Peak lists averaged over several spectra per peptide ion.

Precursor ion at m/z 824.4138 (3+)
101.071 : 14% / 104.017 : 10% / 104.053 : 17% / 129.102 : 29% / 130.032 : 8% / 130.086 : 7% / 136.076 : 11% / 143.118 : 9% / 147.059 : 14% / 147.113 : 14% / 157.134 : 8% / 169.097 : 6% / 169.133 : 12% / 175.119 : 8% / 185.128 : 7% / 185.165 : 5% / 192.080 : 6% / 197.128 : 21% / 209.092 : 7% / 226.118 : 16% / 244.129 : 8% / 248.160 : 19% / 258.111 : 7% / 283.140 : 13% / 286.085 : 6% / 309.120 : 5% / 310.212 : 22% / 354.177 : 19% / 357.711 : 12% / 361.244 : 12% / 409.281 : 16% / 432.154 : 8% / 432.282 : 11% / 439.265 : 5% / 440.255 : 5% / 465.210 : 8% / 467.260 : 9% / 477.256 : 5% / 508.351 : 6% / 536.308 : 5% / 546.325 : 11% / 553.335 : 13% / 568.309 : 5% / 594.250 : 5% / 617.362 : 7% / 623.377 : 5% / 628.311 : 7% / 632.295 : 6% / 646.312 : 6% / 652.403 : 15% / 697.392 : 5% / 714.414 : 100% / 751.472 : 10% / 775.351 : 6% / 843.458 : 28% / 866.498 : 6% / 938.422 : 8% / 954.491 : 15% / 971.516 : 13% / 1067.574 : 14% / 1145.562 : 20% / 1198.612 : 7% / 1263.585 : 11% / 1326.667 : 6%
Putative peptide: DKPVIVVDGSGMQC[+71.0371]QEPANALTK [0.99]
Intensity explained: 81%; Bonds covered: 18 of 22; Taxon: Escherichia coli; Order taken from the database: D1-K2, P3-V4, G9-G11
Annotated peaks: 101.071: Q immonium, 104.053: M immonium, 129.102: y1-H2O, 130.086: y1-NH3, 147.113: y1, 157.134: int. AL-CO, 169.097: int. PA, 169.133: int. PV-CO, 185.128: int. AL, 197.128: int. PV, 226.118: b2-H2O, 244.129: b2, 248.160: y2, 258.111: int. QE, 283.140: int. PAN, 310.212: int. PVI, 354.177: int. PANA, 357.711: y7++, 361.244: y3, 409.281: int. PVIV, 432.154: int. C[+71.0371]QE, 432.282: y4, 440.255: b4, 467.260: int. PANAL, 477.256: y9-H2O++, 508.351: int. PVIVV, 536.308: b5-NH3, 546.325: y5, 553.335: b5, 568.309: int. PANALT, 617.362: y6, 623.377: int. PVIVVD, 628.311: y11-H2O++, 652.403: b6, 697.392: y7-NH3, 714.414: y7, 751.472: b7, 843.458: y8, 866.498: b8, 954.491: y9-NH3, 971.516: y9, 1067.574: b11, 1145.562: y10, 1198.612: b12, 1326.667: b13

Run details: The sample derives from Escherichia coli. Fragmentation = HCD.